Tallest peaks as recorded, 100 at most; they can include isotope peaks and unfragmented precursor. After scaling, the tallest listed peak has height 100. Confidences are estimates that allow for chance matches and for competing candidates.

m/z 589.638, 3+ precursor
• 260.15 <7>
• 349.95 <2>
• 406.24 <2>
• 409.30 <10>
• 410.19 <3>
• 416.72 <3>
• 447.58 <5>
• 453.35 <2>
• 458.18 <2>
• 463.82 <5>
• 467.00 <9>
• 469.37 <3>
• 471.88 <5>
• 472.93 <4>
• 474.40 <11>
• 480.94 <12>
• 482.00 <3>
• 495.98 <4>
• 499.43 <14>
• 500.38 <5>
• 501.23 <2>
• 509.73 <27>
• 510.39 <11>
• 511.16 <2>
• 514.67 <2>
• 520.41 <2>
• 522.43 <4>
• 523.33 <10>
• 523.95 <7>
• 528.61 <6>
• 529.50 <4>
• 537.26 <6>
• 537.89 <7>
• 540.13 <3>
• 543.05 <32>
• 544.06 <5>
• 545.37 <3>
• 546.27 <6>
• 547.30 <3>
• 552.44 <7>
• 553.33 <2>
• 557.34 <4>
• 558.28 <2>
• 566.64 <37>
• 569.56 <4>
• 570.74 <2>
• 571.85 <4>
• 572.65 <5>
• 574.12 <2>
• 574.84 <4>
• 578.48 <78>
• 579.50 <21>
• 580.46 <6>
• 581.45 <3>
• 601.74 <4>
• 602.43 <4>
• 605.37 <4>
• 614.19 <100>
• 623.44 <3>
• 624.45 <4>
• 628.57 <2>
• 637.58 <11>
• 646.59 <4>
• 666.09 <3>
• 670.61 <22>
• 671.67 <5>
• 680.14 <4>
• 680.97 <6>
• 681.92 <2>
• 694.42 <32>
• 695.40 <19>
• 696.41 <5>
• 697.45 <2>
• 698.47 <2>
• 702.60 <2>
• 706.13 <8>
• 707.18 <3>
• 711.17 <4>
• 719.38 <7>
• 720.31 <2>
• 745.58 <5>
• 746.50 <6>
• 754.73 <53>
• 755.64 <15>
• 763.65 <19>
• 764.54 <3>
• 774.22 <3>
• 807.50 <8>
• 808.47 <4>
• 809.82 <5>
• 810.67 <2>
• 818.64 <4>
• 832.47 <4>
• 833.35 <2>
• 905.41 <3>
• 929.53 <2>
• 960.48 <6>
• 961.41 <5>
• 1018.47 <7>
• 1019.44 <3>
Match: MQSEEKNLIDGLFSR, 99%
Modified residues: none | Chemical formula: C75H123N21O26S | Share of listed intensity explained: 22% | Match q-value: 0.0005 | Neutral mass: 1765.892 Da
Peak annotations:
409.30: y3
522.43: y4
694.42: y6
807.50: y7
474.40: y12+++
754.73: y13++
260.15: b2
605.37: b5
960.48: b8
480.94: b8++
637.58: y11-H2O++
410.19: y3 M+1
695.40: y6 M+1
808.47: y7 M+1

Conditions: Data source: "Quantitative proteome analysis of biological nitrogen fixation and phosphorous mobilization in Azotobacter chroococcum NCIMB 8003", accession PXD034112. Proteolytic enzyme: trypsin. Instrument: Orbitrap Fusion (fragmentation by CID). Fragment tolerance: 0.5 m/z.